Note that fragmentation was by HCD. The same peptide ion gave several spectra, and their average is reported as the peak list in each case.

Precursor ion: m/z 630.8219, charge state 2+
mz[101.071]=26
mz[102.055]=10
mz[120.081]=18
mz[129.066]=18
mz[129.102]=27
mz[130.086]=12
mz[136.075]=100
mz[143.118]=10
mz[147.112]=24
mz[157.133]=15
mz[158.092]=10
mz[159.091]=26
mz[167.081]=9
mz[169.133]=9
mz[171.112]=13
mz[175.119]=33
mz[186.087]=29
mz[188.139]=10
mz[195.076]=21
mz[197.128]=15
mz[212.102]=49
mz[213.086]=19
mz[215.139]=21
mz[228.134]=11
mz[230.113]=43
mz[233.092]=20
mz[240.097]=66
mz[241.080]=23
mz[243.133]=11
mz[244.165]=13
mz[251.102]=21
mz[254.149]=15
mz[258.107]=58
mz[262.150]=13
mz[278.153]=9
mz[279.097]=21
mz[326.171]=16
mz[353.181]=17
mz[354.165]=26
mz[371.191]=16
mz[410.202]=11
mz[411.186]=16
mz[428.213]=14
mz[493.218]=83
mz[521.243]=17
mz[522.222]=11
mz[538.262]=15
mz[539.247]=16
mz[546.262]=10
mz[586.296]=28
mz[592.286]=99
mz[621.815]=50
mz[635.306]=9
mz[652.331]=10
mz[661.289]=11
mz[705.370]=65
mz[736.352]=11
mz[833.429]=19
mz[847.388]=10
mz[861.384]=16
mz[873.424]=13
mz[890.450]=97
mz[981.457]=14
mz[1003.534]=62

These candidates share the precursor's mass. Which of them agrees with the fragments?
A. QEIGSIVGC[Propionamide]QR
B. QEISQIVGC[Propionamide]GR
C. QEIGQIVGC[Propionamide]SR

QEIGQIVGC[Propionamide]SR, choice C.

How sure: very high
Peak identities:
175.119	y1
262.150	y2
493.218	y4
592.286	y5
705.370	y6
833.429	y7
890.450	y8
1003.534	y9
258.107	b2
371.191	b3
428.213	b4
158.092	y1-NH3
873.424	y8-NH3
240.097	b2-H2O
241.080	b2-NH3
354.165	b3-NH3
410.202	b4-H2O
411.186	b4-NH3
538.262	b5-H2O
539.247	b5-NH3
652.331	b6-NH3
101.071	a1
230.113	a2
621.815	p-H2O²⁺
143.118	int. IG-CO
171.112	int. IG
186.087	int. GQ
215.139	int. EI-CO
243.133	int. EI
102.055	imm E